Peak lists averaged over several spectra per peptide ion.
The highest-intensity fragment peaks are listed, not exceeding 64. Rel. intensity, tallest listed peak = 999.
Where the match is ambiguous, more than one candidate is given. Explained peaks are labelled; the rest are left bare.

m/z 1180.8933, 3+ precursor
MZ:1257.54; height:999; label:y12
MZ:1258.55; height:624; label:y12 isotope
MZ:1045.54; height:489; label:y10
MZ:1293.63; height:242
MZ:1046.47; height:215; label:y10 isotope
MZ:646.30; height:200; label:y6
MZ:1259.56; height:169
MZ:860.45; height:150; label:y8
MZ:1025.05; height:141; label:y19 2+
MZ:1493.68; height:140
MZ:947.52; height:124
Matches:
* VPDTAFDEVAYANVPTTSYELPDGQTIEVGADR (confidence 0.60)

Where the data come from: The sample analysed here came from Zea mays. Acquired with HCD fragmentation. Fragment m/z values are accurate only to about 0.5.